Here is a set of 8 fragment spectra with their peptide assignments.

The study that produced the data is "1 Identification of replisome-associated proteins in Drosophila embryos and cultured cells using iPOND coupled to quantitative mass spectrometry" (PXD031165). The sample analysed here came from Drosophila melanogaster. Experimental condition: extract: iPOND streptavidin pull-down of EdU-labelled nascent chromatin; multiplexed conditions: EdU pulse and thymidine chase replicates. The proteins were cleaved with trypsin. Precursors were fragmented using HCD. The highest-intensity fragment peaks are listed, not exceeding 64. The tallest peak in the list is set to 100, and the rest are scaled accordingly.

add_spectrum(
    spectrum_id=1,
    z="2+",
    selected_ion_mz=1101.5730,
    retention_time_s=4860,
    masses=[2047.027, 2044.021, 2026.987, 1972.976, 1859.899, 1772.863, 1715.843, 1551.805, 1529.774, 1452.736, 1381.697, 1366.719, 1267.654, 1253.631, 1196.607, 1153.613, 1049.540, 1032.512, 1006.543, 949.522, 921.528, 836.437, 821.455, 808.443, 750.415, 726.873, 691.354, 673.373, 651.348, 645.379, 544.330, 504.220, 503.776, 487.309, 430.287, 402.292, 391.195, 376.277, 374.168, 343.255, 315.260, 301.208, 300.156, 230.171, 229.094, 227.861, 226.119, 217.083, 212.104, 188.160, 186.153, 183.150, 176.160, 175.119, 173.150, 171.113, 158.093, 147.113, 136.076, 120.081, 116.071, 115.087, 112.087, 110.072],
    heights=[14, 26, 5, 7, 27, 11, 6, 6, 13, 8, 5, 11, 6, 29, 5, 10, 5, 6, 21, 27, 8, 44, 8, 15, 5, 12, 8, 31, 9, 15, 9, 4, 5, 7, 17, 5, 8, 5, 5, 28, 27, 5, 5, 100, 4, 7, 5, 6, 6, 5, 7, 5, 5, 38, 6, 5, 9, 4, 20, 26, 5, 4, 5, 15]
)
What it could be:
1. [TMT6plex]-LSGGEYIGFNNAVFLSER	0.99
Monoisotopic mass: 2201.1320 Da
Bond coverage: 15 of 17
Ion assignments:
230.171 cleaved tag
836.437 b6
175.119 y1
673.373 b5
1253.631 y11
343.255 b1
315.260 a1
949.522 b7
1859.899 y17
120.081 immonium F
1006.543 b8
136.076 immonium Y
430.287 b2
645.379 a5
808.443 a6
1529.774 y13
1366.719 y12
1772.863 y16
1153.613 b9
651.348 y5
544.330 b4
158.093 y1-NH3
1452.736 b12
391.195 y3
921.528 a7
821.455 y7
487.309 b3
1715.843 y15
217.083 internal SE
1267.654 b10
1551.805 b13
1032.512 y9-NH3
1381.697 b11
112.087 immonium R-NH3
374.168 y3-NH3
750.415 y6
402.292 a2
1196.607 y10
171.113 internal IG
1049.540 y9
229.094 internal NN

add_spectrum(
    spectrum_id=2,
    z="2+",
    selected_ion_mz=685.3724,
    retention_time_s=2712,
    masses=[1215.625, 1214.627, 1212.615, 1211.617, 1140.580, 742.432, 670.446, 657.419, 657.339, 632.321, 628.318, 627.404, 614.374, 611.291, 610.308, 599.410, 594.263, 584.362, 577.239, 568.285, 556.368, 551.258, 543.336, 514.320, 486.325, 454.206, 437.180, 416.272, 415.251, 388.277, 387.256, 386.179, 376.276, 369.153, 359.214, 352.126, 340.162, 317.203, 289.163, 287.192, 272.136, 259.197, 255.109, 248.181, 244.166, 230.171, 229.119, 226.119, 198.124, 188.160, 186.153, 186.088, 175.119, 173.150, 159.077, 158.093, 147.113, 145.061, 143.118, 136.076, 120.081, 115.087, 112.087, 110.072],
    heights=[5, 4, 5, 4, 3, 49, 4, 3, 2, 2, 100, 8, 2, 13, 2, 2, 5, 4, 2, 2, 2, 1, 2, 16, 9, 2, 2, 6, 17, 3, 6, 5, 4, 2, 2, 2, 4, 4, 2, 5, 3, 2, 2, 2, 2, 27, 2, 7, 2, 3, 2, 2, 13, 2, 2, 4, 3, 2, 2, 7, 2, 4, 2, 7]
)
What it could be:
1. [TMT6plex]-GQVIDPQNNR	0.99
Monoisotopic mass: 1368.7313 Da
Bond coverage: 7 of 9
Protein match: Short stop, isoform H (shot, A1Z9J3)
Ion assignments:
628.318 y5
742.432 b5
230.171 cleaved tag
415.251 b2
514.320 b3
175.119 y1
611.291 y5-NH3
486.325 a3
627.404 b4
226.119 internal PQ
387.256 a2
386.179 y3-NH3
287.192 b1
340.162 internal PQN
158.093 y1-NH3
272.136 y2-NH3
112.087 immonium R-NH3
454.206 internal PQNN
599.410 a4
259.197 a1
289.163 y2
229.119 internal ID
198.124 internal PQ-CO

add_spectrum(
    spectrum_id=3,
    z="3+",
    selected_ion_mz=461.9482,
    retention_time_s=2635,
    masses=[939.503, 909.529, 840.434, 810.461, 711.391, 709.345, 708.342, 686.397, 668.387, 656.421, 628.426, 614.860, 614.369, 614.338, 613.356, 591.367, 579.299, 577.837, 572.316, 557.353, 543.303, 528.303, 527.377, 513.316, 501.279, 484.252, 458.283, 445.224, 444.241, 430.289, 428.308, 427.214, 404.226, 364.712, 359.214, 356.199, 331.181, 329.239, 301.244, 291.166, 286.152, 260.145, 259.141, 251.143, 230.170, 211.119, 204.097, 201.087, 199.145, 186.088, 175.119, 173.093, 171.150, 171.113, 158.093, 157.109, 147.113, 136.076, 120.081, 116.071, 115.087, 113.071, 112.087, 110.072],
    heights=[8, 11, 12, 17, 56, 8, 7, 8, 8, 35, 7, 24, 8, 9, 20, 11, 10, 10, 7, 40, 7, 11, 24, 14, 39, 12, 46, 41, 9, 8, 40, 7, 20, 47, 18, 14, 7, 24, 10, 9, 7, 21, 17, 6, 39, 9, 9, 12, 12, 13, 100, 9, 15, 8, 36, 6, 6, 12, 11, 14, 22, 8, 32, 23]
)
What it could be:
1. [TMT6plex]-VVVEPARGTAR	0.99
Monoisotopic mass: 1382.8197 Da
Bond coverage: 6 of 10
Protein match: Serine-arginine protein 55 (B52, P26686)
Ion assignments:
175.119 y1
711.391 y7-NH3
364.712 y7²⁺
428.308 b2
230.170 cleaved tag
158.093 y1-NH3
656.421 b4
112.087 immonium R-NH3
329.239 b1
527.377 b3
613.356 y6-H2O
404.226 y4
171.150 internal VV-CO
356.199 y7-NH3²⁺
840.434 y8-NH3
199.145 internal VV
528.303 y10²⁺
301.244 a1
614.338 y6-NH3
173.093 internal TA
939.503 y9-NH3
628.426 a4
543.303 y5-NH3
157.109 y1-H2O

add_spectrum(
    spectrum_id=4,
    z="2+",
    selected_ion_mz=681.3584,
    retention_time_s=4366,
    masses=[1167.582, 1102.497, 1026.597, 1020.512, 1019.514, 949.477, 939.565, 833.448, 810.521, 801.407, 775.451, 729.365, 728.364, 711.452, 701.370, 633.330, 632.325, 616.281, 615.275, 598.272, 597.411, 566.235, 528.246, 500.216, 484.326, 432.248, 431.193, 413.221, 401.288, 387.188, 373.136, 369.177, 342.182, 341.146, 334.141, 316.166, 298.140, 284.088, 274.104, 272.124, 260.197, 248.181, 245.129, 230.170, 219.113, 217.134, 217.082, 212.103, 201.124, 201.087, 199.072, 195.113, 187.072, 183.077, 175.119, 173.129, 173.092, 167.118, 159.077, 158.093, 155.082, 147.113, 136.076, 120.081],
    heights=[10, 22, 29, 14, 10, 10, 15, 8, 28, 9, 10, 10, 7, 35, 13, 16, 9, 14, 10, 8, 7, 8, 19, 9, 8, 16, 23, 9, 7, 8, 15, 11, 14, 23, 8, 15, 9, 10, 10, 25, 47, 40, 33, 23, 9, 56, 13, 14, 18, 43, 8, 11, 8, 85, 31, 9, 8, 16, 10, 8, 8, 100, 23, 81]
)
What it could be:
1. [Acetyl]-SAASEVNLM[Oxidation]LLR	0.90
Monoisotopic mass: 1360.7021 Da
Bond coverage: 5 of 11
Protein match: Transcription factor (stwl, Q24156)
Ion assignments:
183.077 b2-H2O
201.087 b2
711.452 y6-CH4SO
175.119 y1
1026.597 y9-CH4SO
810.521 y7-CH4SO
272.124 b3
341.146 b4-H2O
939.565 y8-CH4SO
775.451 y6
173.092 a2
158.093 y1-NH3
484.326 y4-CH4SO
401.288 y3
597.411 y5-CH4SO

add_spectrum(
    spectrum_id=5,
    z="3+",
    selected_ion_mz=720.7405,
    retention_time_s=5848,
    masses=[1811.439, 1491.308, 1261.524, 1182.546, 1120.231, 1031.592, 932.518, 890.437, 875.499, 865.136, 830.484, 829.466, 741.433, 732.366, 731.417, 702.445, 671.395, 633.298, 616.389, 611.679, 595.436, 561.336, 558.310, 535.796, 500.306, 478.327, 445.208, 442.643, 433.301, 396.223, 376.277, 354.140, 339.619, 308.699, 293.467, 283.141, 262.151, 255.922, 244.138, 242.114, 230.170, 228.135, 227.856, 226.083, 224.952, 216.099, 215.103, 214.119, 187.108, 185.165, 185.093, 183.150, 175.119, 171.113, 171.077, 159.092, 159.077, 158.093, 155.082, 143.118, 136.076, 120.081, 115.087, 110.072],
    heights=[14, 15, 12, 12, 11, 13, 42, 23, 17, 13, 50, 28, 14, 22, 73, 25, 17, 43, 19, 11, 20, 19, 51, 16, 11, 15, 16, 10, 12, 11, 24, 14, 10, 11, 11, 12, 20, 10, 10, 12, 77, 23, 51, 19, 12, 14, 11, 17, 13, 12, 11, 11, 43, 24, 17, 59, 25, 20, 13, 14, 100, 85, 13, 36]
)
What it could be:
1. [TMT6plex]-VSSIDVLDAVGSNIVVSTR	0.99
Monoisotopic mass: 2159.2001 Da
Bond coverage: 9 of 18
Ion assignments:
230.170 cleaved tag
731.417 b5
830.484 b6
175.119 y1
932.518 y9
829.466 y16²⁺
228.135 internal AVG
158.093 y1-NH3
561.336 y5
616.389 b4
875.499 y8
1031.592 y10

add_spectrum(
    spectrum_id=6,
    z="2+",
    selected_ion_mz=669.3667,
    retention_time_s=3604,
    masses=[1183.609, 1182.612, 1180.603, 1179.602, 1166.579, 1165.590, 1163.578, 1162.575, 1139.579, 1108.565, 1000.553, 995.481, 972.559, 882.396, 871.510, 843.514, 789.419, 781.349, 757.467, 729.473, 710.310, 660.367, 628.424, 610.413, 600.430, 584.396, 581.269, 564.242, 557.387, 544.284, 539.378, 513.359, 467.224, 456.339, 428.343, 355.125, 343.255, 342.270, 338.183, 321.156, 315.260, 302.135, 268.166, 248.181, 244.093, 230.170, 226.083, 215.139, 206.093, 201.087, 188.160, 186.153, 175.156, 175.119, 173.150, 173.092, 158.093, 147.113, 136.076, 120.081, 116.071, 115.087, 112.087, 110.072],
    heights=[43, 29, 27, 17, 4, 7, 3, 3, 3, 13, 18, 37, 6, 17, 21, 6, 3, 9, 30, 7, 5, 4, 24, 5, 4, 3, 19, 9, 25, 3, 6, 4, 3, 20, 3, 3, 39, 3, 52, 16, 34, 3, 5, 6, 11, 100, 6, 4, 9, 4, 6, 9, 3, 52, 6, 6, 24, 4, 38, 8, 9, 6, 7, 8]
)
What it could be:
1. [TMT6plex]-ILTAENEYR	0.99
Monoisotopic mass: 1336.7190 Da
Bond coverage: 8 of 8
Ion assignments:
230.170 cleaved tag
175.119 y1
338.183 y2
343.255 b1
136.076 immonium Y
995.481 y8
315.260 a1
757.467 b5
557.387 b3
628.424 b4
158.093 y1-NH3
871.510 b6
456.339 b2
581.269 y4
1000.553 b7
882.396 y7
321.156 y2-NH3
244.093 internal EN
781.349 y6
564.242 y4-NH3
112.087 immonium R-NH3
729.473 a5
843.514 a6
972.559 a7
226.083 internal EN-H2O
173.092 internal TA
539.378 b3-H2O
610.413 b4-H2O
710.310 y5
660.367 precursor-H2O²⁺
201.087 internal AE
600.430 a4
215.139 internal LT
467.224 y3
302.135 internal TAE
428.343 a2

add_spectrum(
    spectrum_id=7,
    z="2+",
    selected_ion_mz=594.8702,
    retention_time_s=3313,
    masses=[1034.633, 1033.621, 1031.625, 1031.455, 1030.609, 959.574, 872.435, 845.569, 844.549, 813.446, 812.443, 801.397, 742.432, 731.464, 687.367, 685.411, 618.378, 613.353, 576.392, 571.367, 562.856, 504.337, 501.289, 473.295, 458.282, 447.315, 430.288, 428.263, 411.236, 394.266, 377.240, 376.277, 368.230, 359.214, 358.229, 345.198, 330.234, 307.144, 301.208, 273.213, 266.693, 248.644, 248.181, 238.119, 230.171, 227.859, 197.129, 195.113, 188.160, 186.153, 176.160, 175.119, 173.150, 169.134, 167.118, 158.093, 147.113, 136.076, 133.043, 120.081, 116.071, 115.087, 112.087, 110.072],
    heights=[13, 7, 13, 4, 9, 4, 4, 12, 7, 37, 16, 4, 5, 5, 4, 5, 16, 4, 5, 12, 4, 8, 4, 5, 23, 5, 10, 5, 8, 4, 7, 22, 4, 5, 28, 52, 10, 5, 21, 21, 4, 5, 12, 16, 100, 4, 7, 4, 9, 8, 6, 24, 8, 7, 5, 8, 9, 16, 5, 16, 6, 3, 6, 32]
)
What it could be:
1. [TMT6plex]-DLINGAK[TMT6plex]	0.99
Monoisotopic mass: 1187.7280 Da
Bond coverage: 6 of 6
Protein match: Small ribosomal subunit protein uS10 (RpS20, P55828)
Ion assignments:
230.171 cleaved tag
345.198 b1
458.282 b2
376.277 y1
618.378 y4
571.367 b3
430.288 a2
504.337 y3
844.549 y6
731.464 y5
685.411 b4
742.432 b5
447.315 y2

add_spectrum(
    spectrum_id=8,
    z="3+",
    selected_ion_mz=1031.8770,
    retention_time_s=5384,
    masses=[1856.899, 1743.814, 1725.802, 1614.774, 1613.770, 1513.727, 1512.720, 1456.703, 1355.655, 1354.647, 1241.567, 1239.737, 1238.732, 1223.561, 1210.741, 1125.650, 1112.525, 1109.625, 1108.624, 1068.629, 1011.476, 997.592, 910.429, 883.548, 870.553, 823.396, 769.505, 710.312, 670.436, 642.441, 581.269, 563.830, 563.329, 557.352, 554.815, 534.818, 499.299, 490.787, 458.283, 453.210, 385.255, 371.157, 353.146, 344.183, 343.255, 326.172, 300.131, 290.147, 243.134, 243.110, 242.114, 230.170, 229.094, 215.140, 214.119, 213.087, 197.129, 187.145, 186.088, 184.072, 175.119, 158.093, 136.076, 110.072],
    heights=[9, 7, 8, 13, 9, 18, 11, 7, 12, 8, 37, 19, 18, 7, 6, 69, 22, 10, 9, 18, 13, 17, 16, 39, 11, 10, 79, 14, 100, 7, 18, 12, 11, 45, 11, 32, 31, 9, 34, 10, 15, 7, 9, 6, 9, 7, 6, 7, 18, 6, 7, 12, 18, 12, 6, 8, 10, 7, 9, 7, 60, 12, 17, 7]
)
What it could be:
1. [TMT6plex]-LDVLVNNAGIIETGTIETTSLEQYDR	0.99
Monoisotopic mass: 3092.6080 Da
Bond coverage: 23 of 25
Ion assignments:
670.436 b4
769.505 b5
1125.650 b9
175.119 y1
557.352 b3
883.548 b6
1241.567 y10
458.283 b2
1112.525 y9
1239.737 b10 M+1
581.269 y4
243.134 internal IE
1068.629 b8
229.094 internal NN
1513.727 y13 M+1
1238.732 b10
136.076 immonium Y
997.592 b7
910.429 y7
710.312 y5
1011.476 y8
1614.774 y14 M+1
158.093 y1-NH3
1355.655 y11 M+1
215.140 internal TI
230.170 cleaved tag
1512.720 y13
1109.625 b9-NH3 M+1
823.396 y6
453.210 y3
197.129 internal TI-H2O
186.088 internal NA
1108.624 b9-NH3
343.255 b1
1613.770 y14
1354.647 y11
290.147 y2
1223.561 y10-H2O
642.441 a4
326.172 internal IET-H2O
187.145 internal TI-CO
300.131 internal NNA
344.183 internal IET
1210.741 a10
243.110 internal NAG
214.119 internal VN